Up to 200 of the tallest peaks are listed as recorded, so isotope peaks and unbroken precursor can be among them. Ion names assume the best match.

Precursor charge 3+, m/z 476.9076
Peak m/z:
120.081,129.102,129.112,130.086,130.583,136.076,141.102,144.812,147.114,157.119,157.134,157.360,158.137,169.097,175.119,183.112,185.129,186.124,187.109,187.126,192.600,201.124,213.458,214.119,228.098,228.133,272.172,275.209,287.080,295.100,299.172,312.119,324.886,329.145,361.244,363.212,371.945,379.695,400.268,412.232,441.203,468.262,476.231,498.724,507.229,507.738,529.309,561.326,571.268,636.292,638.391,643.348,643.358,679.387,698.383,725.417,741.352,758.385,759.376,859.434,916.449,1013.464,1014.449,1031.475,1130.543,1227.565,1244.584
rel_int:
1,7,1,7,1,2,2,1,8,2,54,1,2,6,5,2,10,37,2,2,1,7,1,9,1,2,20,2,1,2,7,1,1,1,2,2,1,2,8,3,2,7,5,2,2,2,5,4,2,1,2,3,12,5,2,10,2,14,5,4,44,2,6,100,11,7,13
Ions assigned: imm. R = 129.112; a(2) = 157.134; a(2) M+1 = 158.137; y(1) = 175.119; b(2) = 185.129; int(NV-CO) = 186.124; int(NV-CO) M+1 = 187.126; int(NV) = 214.119; int(IN) = 228.133; y(2) = 272.172; b(3) = 299.172; int(NVN[+0.9840]) = 329.145; y(6)^2+ = 379.695; y(3) = 400.268; y(4) = 529.309; y(5) = 643.348; y(6)-NH3 = 741.352; y(6) = 758.385; y(7) = 859.434; y(8) = 916.449; y(9)-H2O = 1013.464; y(9)-NH3 = 1014.449; y(9) = 1031.475; y(10) = 1130.543; y(11)-NH3 = 1227.565; y(11) = 1244.584
Interpretation: AINVN[+0.9840]GTDNEKPR
ID confidence: 99%
Modified residues: deamidation on N5; Elemental formula: C58H97N19O23; Calculated monoisotopic mass: 1427.7005 Da; Precursor mass error: +0.3 ppm; Matched intensity: 74%; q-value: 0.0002; Protein match: Probable multidrug resistance-associated protein lethal(2)03659 (LOC113493522, A0A7E5VGA4); Protein positions: 412-424

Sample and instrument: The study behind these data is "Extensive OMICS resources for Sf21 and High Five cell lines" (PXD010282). Species in the dataset: Spodoptera frugiperda and Trichoplusia ni. Sample details: strain: High Five; material: cells; extract: tryptic peptides, high pH reversed-phase prefractionated; method: MaxQuant Andromeda peak list, HCD FTMS. The proteins underwent trypsin digestion. Fragments with a clear isotope pattern were recalculated as singly charged ions.